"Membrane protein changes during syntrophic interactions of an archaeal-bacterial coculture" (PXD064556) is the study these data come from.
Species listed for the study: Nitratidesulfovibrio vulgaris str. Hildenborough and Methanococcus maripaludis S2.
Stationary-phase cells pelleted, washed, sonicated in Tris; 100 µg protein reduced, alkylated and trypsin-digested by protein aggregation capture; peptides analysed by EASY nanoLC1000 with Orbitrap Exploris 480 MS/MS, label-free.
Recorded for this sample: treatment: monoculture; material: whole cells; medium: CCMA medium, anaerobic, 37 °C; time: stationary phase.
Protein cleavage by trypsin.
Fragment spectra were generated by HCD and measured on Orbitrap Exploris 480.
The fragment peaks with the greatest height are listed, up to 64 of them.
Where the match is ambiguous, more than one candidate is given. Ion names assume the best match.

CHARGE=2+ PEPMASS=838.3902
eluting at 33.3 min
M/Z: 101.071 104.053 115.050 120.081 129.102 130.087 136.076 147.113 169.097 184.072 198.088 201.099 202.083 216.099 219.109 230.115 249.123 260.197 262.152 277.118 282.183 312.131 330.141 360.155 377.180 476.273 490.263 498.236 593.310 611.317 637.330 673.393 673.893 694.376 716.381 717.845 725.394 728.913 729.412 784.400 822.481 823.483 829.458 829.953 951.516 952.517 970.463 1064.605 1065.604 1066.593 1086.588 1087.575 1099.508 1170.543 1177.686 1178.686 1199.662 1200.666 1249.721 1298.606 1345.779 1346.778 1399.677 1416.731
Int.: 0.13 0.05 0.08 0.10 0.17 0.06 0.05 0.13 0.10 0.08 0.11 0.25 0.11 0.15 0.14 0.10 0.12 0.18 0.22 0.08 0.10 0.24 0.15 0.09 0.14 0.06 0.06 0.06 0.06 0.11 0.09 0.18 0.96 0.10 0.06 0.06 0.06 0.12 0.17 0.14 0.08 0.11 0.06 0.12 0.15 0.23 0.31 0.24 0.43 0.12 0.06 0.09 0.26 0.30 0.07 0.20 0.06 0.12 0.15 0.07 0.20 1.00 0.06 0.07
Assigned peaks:
262.152  y2
377.180  y3
490.263  y4
637.330  y5
784.400  y6
970.463  y8
1099.508  y9
1170.543  y10
1298.606  y11
277.118  b2
360.155  b3-H2O
249.123  a2
101.071  immonium Q
120.081  immonium F
Rank 1: EFTQAEGEFFIDSR
Conf.: near certain
Mods: none
Molecular formula: C75H106N18O26
Theoretical neutral mass: 1674.7526 Da
Bond coverage: 10 of 13
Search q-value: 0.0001
Residues whose order the peaks leave open: E1-F2, G7-E8, S13-R14
Probably mixed in: GGSQPAIIEKFASEIK (2+, m/z 837.96): b2 115.050, y1 147.113, b3 202.083, y2 260.197, b4 330.141, y4 476.273, b7 611.317, y6 694.376, y8 951.516, y9 1064.605, y10 1177.686, y12 1345.779